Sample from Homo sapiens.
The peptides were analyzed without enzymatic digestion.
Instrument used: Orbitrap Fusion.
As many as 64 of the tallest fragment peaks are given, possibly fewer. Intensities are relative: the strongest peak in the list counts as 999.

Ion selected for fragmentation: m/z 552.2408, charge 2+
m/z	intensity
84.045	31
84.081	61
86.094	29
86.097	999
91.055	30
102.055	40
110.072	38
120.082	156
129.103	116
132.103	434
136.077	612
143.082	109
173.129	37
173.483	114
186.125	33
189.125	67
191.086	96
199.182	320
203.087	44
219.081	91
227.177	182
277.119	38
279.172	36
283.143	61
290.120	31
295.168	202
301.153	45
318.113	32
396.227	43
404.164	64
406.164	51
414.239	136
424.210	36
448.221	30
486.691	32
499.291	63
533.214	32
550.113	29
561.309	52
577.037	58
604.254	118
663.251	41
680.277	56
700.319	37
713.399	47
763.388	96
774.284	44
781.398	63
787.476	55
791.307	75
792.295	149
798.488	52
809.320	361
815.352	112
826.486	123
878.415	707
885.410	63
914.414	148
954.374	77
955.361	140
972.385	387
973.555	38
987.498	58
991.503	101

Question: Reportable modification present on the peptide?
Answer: Negative.

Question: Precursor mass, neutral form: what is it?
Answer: The expression (m/z − 1.00728) × 2 evaluates to 1102.467 Da.

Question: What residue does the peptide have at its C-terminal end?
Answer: L/I = leucine or isoleucine.

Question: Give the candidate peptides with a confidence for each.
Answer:
  SMANFEEYI (very high)

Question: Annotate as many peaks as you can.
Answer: immonium E-H2O at 84.045, immonium L/I at 86.097, immonium E at 102.055, immonium F at 120.082, y1+ at 132.103, immonium Y at 136.077, a2+ at 191.086, MA internal at 203.087, b2+ at 219.081, FE internal at 277.119, b3+ at 290.120, y2+ at 295.168, b4+ at 404.164, FEE internal at 406.164, y3+ at 424.210, b6-NH3+ at 663.251, b6+ at 680.277, y5+ at 700.319, b7-H2O+ at 791.307, b7-NH3+ at 792.295, b7+ at 809.320, y7+ at 885.410, b8-H2O+ at 954.374, b8-NH3+ at 955.361, b8+ at 972.385
Apparently also in the isolation window: M[+15.9949]MPDLPNVGL, 2+, precursor 551.77. Ions: y2+ at 189.125, y5+ at 499.291, b5+ at 604.254, b7+ at 815.352, b8+ at 914.414